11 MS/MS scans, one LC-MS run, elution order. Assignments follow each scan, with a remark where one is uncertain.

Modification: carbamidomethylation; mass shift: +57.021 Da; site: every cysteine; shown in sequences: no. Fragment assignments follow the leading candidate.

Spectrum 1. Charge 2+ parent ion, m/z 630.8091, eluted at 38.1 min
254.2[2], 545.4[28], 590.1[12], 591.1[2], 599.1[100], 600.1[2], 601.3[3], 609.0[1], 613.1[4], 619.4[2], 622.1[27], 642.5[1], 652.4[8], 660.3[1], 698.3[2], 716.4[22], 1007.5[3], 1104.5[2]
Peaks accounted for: {"254.2": "b2", "545.4": "y6", "601.3": "b5", "622.1": "precursor-H2O++", "660.3": "y7", "716.4": "b6", "1007.5": "y10", "1104.5": "y11"}
Shortlist:
#1 RPTVM[+15.9949]N[+0.9840]GGGAQR [very likely, 85%]
Protein match: Spider silk-constituting element SpiCE-NMi1 (SpiCE-NMi1, A0A8X6WI55)
Precursor neutral mass: 1259.604 Da

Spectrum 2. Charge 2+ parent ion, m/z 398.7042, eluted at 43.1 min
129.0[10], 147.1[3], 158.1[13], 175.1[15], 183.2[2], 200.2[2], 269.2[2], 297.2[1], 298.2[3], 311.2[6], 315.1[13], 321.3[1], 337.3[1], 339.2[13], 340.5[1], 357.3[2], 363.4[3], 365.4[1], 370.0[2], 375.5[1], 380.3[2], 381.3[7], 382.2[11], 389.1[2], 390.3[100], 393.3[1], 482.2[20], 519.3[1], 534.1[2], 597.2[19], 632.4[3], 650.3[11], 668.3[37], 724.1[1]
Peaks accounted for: {"129.0": "y1-H2O", "147.1": "y1", "200.2": "b2", "298.2": "b3-NH3", "315.1": "b3", "482.2": "y4", "519.3": "b5", "597.2": "y5", "632.4": "b6-H2O", "650.3": "b6", "668.3": "y6"}
Shortlist:
#1 KAN[+0.9840]GFMK [near certain, 99%]
Precursor neutral mass: 795.394 Da

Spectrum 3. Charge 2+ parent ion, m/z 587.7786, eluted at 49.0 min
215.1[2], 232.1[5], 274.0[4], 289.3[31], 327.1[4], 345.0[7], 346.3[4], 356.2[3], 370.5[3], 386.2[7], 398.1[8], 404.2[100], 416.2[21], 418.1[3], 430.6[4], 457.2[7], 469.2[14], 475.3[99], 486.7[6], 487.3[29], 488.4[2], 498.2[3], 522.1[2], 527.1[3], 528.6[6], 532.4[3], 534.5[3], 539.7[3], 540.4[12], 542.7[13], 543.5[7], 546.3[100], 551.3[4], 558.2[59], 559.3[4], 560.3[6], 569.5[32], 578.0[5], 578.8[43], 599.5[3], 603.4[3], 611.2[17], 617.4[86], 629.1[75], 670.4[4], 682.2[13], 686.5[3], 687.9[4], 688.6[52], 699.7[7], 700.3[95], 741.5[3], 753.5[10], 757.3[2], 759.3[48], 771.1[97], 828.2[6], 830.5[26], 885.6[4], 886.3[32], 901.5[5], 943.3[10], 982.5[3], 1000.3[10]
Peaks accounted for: none made
Shortlist: not identified
Precursor neutral mass: 1173.543 Da

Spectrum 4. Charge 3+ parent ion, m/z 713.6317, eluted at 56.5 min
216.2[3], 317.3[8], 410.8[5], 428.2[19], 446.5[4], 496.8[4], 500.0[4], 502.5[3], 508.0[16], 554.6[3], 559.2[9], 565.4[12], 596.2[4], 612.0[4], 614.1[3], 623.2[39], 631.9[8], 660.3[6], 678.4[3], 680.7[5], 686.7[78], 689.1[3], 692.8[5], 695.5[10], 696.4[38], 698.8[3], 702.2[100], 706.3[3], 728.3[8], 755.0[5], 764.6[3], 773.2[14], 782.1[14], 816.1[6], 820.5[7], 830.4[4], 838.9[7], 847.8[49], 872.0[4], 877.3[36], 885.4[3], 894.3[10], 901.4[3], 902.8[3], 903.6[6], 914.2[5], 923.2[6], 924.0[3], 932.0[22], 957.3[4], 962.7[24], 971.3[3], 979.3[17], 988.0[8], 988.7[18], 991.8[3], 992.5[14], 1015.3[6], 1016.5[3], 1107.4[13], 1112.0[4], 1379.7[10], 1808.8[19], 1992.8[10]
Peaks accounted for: {"216.2": "b2", "317.3": "y3", "410.8": "y7++", "428.2": "y4-H2O or b4-H2O", "496.8": "y9++", "508.0": "b10-H2O++ or b10-NH3++", "554.6": "y10++", "559.2": "y5", "565.4": "b11-H2O++ or y16+++", "612.0": "y11++", "614.1": "b6-NH3", "623.2": "b12-H2O++ or b12-NH3++", "631.9": "b12++", "706.3": "y6", "728.3": "b7-H2O", "755.0": "y14++", "782.1": "b15-H2O++ or b15-NH3++", "820.5": "y7", "877.3": "y8", "902.8": "b17-H2O++", "962.7": "y18++", "988.0": "b19-H2O++", "992.5": "y9", "1015.3": "b10-NH3", "1107.4": "y10", "1808.8": "y17", "1992.8": "b19"}
Shortlist:
#1 QSDDGKDGNDDN[+0.9840]GNM[+15.9949]LEGLK [near certain, 98%]
Protein match: Spider silk-constituting element SpiCE-NMi1 (SpiCE-NMi1, A0A8X6WI55)
Precursor neutral mass: 2137.873 Da

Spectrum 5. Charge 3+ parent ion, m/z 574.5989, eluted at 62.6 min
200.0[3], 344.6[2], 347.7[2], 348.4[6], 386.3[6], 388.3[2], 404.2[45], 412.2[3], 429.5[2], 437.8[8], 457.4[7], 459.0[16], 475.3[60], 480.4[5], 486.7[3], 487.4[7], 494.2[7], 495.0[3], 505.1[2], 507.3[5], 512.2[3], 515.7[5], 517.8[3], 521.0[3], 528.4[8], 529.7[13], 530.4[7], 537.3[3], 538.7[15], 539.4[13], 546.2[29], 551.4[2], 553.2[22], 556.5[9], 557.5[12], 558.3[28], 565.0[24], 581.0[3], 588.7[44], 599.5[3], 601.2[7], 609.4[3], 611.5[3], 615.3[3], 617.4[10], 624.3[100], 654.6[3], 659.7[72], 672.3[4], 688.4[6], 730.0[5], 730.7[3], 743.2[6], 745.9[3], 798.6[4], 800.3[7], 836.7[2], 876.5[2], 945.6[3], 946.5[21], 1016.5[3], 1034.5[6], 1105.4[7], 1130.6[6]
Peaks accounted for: none made
Shortlist: no peptide assigned
Precursor neutral mass: 1720.775 Da

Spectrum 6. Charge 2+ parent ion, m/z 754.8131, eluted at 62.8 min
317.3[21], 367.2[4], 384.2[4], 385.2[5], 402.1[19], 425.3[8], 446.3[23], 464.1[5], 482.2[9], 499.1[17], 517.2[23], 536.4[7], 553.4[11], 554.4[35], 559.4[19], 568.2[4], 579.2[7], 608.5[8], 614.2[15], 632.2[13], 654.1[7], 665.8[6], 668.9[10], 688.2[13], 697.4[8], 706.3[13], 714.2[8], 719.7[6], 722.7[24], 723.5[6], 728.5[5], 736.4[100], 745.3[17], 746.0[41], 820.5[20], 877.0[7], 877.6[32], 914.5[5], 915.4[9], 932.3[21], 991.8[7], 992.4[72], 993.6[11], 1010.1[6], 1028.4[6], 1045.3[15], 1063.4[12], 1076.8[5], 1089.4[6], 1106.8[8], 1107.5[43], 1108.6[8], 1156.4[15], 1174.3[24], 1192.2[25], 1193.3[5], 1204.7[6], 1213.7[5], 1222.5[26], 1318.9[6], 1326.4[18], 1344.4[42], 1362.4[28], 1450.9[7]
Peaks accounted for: {"317.3": "y3", "384.2": "b4-H2O", "385.2": "b4-NH3", "402.1": "b4", "446.3": "y4", "499.1": "b5-H2O", "517.2": "b5", "554.4": "y10++", "559.4": "y5", "614.2": "b6-H2O", "632.2": "b6", "668.9": "y12++", "697.4": "y13++", "706.3": "y6", "746.0": "precursor-H2O++", "820.5": "y7", "877.6": "y8", "932.3": "b9-H2O", "992.4": "y9", "993.6": "y9 13C", "1045.3": "b10-H2O", "1063.4": "b10", "1107.5": "y10", "1108.6": "y10 13C", "1174.3": "b11-H2O", "1204.7": "y11-H2O", "1222.5": "y11", "1362.4": "b13"}
Shortlist:
#1 DGNDDN[+0.9840]GNM[+15.9949]LEGLK [near certain, 99%]
Protein match: Spider silk-constituting element SpiCE-NMi1 (SpiCE-NMi1, A0A8X6WI55)
Precursor neutral mass: 1507.612 Da

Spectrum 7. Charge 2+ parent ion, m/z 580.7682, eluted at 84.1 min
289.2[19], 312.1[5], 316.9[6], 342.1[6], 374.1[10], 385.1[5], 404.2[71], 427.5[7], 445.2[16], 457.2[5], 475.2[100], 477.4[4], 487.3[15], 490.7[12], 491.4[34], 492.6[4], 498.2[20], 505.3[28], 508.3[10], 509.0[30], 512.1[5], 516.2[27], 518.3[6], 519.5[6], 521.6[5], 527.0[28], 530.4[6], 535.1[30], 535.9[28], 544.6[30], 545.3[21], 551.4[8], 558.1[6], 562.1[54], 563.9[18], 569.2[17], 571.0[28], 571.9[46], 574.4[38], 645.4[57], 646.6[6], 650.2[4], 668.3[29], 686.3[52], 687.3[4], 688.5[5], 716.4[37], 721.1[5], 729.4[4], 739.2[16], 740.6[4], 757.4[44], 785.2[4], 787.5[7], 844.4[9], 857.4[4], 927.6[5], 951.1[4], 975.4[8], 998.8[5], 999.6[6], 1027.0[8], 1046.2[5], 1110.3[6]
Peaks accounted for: {"289.2": "y3", "374.1": "b5", "404.2": "y4", "445.2": "b6", "457.2": "y5-H2O", "475.2": "y5", "498.2": "b7-H2O", "516.2": "b7", "569.2": "b8-H2O", "571.9": "precursor-H2O++", "574.4": "y6", "645.4": "y7", "668.3": "b9-H2O", "686.3": "b9", "687.3": "b9 13C", "716.4": "y8", "729.4": "a10", "757.4": "b10", "787.5": "y9", "844.4": "y10"}
Shortlist:
#1 GGDSGAAAVAN[+0.9840]GGR [near certain, 98%]
Protein match: Major ampullate spidroin 3B variant 2 (MaSp3B2, A0A8X7BMF5)
Precursor neutral mass: 1159.522 Da

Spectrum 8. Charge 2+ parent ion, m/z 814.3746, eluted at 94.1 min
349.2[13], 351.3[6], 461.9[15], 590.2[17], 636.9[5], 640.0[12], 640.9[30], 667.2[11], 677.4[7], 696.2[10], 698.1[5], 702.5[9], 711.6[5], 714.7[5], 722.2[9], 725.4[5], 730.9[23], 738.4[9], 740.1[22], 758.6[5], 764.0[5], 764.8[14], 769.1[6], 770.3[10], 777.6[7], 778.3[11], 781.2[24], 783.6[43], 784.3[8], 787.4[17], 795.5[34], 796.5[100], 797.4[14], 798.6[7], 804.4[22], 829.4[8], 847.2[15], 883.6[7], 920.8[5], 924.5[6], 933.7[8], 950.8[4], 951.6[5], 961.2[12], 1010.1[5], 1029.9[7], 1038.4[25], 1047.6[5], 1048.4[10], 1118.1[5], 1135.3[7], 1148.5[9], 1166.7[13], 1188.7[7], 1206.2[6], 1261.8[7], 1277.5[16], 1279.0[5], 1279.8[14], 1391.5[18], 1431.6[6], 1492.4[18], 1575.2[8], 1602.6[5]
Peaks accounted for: {"349.2": "b3", "351.3": "y3", "461.9": "b4", "590.2": "b5", "667.2": "y7", "677.4": "b6", "764.0": "y8-NH3", "781.2": "y8", "829.4": "b8-H2O", "847.2": "b8", "961.2": "b9", "1038.4": "y11", "1048.4": "b10", "1135.3": "b11", "1148.5": "y12-H2O", "1277.5": "b13", "1391.5": "b14"}
Shortlist:
#1 NYALQSGLNSSAANSM [near certain, 99%]
Protein match: Major ampullate spidroin 3B variant 3 (MaSp3B3, A0A8X6WIM3)
Precursor neutral mass: 1626.735 Da
Specificity: one end was not made by the enzyme

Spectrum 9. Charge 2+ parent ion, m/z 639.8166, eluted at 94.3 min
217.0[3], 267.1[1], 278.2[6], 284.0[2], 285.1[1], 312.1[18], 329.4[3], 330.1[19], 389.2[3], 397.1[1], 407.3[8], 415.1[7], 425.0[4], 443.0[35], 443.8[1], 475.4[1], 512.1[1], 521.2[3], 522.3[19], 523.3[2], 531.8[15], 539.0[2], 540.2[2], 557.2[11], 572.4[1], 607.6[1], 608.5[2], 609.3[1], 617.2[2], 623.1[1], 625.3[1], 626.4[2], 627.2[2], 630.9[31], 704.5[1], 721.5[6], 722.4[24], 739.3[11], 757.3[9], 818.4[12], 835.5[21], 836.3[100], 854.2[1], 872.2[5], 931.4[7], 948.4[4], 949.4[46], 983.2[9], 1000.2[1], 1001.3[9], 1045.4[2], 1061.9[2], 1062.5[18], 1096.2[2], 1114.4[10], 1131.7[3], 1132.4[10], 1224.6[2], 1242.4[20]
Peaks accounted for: {"217.0": "b2", "278.2": "y2", "312.1": "b3-H2O", "330.1": "b3", "389.2": "y3-H2O", "407.3": "y3", "415.1": "a4", "443.0": "b4", "443.8": "b4 13C", "522.3": "y4", "523.3": "y4 13C", "531.8": "y9++", "557.2": "b5", "630.9": "precursor-H2O++", "722.4": "y6", "739.3": "b7-H2O", "757.3": "b7", "818.4": "y7-H2O", "836.3": "y7", "872.2": "b8", "931.4": "y8-H2O", "949.4": "y8", "1001.3": "b9", "1062.5": "y9", "1114.4": "b10-H2O", "1132.4": "b10"}
Shortlist:
#1 DTLINSIN[+0.9840]EMK [near certain, 99%]
Precursor neutral mass: 1277.619 Da

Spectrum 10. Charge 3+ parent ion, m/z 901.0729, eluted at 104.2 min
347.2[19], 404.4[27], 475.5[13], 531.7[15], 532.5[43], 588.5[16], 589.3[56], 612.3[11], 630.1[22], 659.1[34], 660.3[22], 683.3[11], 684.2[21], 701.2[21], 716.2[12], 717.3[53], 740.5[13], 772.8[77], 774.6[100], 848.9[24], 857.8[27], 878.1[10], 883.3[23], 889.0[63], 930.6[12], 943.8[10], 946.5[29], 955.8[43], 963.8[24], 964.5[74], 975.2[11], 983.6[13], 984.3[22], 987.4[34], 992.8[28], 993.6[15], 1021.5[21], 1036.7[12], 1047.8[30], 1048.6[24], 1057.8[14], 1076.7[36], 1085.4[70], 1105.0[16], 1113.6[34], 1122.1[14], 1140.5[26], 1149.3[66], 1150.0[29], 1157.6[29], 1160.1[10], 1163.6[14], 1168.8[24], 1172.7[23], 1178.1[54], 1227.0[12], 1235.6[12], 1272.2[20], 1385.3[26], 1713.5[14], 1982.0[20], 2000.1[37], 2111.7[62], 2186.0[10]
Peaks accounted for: {"347.2": "y3", "404.4": "y4", "475.5": "y5", "532.5": "y6", "589.3": "y7", "612.3": "b6-H2O", "630.1": "b6 or y17++", "659.1": "y18++", "660.3": "y8", "683.3": "b7-H2O", "701.2": "b7", "717.3": "y9", "740.5": "b8-H2O", "772.8": "y20++", "774.6": "y10", "857.8": "b20++ or y22++", "930.6": "y12", "943.8": "y24++", "983.6": "b24-H2O++", "987.4": "y13", "992.8": "b24++", "1047.8": "b26-H2O++", "1085.4": "b27++", "1113.6": "b28++", "1149.3": "b29++", "1168.8": "b30-H2O++", "1172.7": "y16", "1982.0": "y26-H2O", "2000.1": "y26"}
Shortlist:
#1 GWNTGNAGGGNGLDLGSGGAGGVGGAGGAGN[+0.9840]GR at M+1 [very likely, 90%]
Protein match: Spider silk-constituting element SpiCE-NMi1 (SpiCE-NMi1, A0A8X6WI55)
Precursor neutral mass: 2700.197 Da (M+1 peak)

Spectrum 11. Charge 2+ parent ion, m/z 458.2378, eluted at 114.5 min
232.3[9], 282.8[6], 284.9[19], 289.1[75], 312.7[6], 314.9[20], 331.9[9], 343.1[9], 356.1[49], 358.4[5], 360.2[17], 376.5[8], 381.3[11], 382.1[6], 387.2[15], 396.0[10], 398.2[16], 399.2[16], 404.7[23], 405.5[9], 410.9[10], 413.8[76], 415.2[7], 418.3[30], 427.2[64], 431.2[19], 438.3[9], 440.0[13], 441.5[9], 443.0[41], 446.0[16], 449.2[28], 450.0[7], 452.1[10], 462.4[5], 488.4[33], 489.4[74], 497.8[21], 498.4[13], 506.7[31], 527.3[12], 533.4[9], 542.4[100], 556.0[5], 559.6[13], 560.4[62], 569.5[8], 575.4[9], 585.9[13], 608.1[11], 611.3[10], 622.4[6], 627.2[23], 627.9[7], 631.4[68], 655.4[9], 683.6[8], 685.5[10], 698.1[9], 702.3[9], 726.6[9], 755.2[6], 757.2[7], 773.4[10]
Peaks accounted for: none made
Shortlist: unassigned
Precursor neutral mass: 914.461 Da

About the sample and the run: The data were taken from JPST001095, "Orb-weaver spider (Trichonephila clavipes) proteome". Species: Trichonephila clavipes. The digest was prepared with trypsin. The mass spectrometer used for acquisition was LTQ Orbitrap. Fragment m/z values are accurate only to about 0.5.